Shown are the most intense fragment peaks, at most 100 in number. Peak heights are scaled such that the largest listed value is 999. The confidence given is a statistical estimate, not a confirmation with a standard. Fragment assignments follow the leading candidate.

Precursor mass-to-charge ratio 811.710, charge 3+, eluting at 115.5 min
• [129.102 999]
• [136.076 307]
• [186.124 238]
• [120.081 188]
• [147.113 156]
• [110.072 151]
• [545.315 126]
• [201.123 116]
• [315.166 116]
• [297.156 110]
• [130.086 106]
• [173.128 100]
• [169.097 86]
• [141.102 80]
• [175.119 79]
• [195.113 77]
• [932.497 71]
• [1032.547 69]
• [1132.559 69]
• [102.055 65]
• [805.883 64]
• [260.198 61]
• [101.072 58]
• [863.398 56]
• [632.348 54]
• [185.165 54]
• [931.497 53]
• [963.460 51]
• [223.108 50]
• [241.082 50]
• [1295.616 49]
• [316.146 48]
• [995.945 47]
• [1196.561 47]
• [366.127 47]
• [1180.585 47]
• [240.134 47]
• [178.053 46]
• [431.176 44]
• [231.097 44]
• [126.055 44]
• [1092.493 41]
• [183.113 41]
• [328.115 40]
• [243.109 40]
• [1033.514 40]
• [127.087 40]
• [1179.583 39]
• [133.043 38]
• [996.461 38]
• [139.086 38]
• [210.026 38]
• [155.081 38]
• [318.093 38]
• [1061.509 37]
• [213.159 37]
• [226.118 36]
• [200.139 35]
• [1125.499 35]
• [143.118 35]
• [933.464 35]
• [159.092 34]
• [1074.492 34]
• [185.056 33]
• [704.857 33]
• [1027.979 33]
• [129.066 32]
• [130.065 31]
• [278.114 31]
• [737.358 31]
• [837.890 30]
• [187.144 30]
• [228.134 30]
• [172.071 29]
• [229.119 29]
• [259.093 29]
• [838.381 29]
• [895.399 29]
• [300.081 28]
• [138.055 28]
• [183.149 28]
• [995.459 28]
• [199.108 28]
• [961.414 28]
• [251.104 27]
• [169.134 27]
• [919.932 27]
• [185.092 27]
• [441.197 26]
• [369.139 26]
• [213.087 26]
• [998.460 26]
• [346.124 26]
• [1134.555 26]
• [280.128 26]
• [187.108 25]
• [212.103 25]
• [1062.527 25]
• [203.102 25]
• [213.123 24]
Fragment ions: 147.113 [y(1) +K], 260.198 [y(2) +I], 1196.561 [y(9)], 837.890 [y(13)²⁺], 895.399 [y(14)²⁺ +D], 995.459 [y(16)²⁺ +SL], 186.124 [b(2) +GK], 315.166 [b(3) +E], 961.414 [b(9)], 1074.492 [b(10) +L], 129.102 [y(1)-H2O], 130.086 [y(1)-NH3], 1132.559 [y(9)-CH4SO], 1295.616 [y(10)-CH4SO], 805.883 [y(13)-CH4SO²⁺], 863.398 [y(14)-CH4SO²⁺], 963.460 [y(16)-CH4SO²⁺], 169.097 [b(2)-NH3], 297.156 [b(3)-H2O], 300.081 [internal-DSD-H2O], 318.093 [internal-DSD], 328.115 [internal-EES-H2O], 346.124 [internal-EES], 431.176 [internal-LDSD], 102.055 [imm(E)], 133.043 [imm(C(cam))], 136.076 [imm(Y)]
Possible sequences:
1. GKEESLDSDLYAELRC[Carbamidomethyl]M[Oxidation]C[Carbamidomethyl]IK, almost certain, 99%
Elemental formula: C100H165N27O37S3
Organism: Homo sapiens
Observed mass: 2432.108 Da
Order not shown by the fragments: G1-K2, S5-L6, S8-D9, A12-C18

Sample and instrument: The sample was obtained from Homo sapiens. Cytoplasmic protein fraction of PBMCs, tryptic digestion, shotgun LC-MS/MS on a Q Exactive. The sample: material: peripheral blood mononuclear cells; treatment: inflammatory stimulation; extract: cytoplasmic protein fraction; method: Q Exactive, shotgun LC-MS/MS. Peptides were produced with trypsin as the protease. Dissociation method: HCD.